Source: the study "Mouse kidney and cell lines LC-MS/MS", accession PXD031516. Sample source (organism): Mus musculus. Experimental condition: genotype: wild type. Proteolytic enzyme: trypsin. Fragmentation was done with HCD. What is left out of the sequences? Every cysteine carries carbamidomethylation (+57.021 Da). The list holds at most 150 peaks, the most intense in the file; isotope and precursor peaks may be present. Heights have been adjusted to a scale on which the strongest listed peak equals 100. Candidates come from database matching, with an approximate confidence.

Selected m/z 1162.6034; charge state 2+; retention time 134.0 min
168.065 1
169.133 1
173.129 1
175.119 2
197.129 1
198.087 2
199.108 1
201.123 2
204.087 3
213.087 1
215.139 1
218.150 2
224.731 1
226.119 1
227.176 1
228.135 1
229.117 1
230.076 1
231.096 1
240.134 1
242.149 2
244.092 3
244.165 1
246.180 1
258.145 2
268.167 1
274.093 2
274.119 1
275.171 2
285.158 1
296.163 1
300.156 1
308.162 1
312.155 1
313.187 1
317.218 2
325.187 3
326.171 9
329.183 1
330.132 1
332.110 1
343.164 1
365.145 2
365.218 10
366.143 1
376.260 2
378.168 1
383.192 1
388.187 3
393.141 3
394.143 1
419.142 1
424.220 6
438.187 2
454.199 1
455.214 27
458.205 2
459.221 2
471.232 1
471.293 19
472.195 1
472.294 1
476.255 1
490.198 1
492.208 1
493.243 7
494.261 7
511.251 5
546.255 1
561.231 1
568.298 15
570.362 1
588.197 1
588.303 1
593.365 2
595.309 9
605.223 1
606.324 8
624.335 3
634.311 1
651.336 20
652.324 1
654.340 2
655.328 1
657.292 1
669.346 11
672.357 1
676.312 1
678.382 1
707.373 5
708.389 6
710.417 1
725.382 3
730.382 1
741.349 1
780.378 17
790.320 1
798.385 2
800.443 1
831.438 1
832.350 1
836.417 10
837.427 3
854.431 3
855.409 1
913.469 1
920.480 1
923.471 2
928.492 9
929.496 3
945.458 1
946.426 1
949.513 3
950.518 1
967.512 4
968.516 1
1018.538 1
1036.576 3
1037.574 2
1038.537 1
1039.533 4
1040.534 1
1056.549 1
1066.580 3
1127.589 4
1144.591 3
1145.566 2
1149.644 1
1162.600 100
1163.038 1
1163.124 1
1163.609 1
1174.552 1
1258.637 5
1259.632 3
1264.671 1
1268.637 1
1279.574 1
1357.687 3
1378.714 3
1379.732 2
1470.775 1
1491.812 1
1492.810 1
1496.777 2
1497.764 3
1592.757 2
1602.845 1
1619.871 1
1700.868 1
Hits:
* (pyro)-QALQSLTELVMAQPTCVPVQK (confidence 99%)
Share of listed intensity explained: 48%; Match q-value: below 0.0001; Source protein: Condensin-2 complex subunit D3 (Ncapd3, Q6ZQK0); Species: Mus musculus; Residues whose order the peaks leave open: Q1-L3, P18-V19, Q20-K21
Explained peaks: 1162.60 = precursor++; 471.29 = y4; 836.42 = b8-H2O; 928.49 = y8; 606.32 = b6-H2O; 493.24 = b5-H2O; 424.22 = b4; 707.37 = b7-H2O; 511.25 = b5; 1258.64 = y11; 967.51 = b9; 1039.53 = y9-NH3; 1127.59 = y10; 624.34 = b6; 1259.63 = y11 isotope; 325.19 = internal PVQ; 929.50 = y8 isotope; 1357.69 = y12; 837.43 = b8-H2O isotope; 1378.71 = b13-H2O; 725.38 = b7; 1066.58 = b10; 854.43 = b8; 258.15 = y2-NH3; 458.21 = internal PTCV; 275.17 = y2; 730.38 = y6; 1056.55 = y9; 472.29 = y4 isotope; 268.17 = a3; 968.52 = b9 isotope; 1700.87 = y15; 1038.54 = y9-H2O; 313.19 = internal ALQ; 1470.78 = y13; 570.36 = y5; 831.44 = y7; 1040.53 = y9-NH3 isotope; 329.18 = internal LQS; 296.16 = b3